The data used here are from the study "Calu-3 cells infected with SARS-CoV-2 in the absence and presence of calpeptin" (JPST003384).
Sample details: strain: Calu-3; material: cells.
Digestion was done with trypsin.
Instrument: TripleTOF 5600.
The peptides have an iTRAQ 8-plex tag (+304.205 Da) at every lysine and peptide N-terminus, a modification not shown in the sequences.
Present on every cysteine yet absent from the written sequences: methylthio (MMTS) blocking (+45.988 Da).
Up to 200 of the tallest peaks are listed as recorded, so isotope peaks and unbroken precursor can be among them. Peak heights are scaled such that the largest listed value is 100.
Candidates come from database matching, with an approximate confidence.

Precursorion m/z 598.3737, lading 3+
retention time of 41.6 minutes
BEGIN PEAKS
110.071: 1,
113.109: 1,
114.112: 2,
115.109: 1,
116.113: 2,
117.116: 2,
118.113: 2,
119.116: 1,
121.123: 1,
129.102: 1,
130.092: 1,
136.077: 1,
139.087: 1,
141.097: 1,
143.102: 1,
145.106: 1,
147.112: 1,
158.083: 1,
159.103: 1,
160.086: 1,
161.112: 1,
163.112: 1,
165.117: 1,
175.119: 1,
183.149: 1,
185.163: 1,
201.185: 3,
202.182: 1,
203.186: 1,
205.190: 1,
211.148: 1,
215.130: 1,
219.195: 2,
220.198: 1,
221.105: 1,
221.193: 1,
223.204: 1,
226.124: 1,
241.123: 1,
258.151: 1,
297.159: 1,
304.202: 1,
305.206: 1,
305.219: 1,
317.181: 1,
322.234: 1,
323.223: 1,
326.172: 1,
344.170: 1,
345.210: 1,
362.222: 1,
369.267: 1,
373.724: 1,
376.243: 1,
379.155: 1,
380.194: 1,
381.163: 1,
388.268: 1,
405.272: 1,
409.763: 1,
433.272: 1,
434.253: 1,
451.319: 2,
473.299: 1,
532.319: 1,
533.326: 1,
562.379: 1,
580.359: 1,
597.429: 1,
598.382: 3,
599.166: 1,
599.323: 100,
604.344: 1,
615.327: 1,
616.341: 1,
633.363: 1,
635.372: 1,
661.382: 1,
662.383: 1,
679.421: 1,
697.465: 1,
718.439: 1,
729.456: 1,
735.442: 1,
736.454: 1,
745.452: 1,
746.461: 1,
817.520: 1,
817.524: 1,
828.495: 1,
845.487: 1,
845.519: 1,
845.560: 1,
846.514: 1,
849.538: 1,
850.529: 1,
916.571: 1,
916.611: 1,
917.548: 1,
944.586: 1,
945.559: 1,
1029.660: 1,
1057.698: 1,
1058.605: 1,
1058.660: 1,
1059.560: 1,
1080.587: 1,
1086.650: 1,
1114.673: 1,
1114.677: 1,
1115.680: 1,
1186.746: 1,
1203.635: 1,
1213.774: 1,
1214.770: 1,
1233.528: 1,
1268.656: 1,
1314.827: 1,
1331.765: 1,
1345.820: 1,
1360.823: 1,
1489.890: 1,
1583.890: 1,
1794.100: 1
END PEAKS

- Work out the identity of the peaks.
  y1 +K at 451.319, y2 +E at 580.359, y3 +V at 679.421, y4 +G at 736.454, y5 +L at 849.538, b3 +GRD at 633.363, b3²⁺ at 317.181, b4 +I at 746.461, b4²⁺ at 373.724, b5 +V at 845.519, b6 +V at 944.586, b8 +LG at 1114.677, b9 +V at 1213.774, y4-H2O at 718.439, y7-H2O at 1029.660, b3-NH3 at 616.341, b5-NH3 at 828.495, a5 at 817.524, tag reporter at 113.109, tag reporter at 114.112, tag reporter at 115.109, tag reporter at 116.113, tag reporter at 117.116, tag reporter at 118.113, tag reporter at 119.116, b8 iso1 at 1115.680, b9 iso1 at 1214.770

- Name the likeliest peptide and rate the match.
  GRDIVVLGVEK
Estimated confidence: high, 99%
Alternatives: none found

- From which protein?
  Proteasome subunit alpha type-7 (PSMA7, O14818), residues 37 to 47.

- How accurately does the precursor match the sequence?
  Taking 598.3750 as the calculated m/z, the error equals -2.2 ppm.

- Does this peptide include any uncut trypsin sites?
  The enzyme failed to cut after R2, giving a count of 1.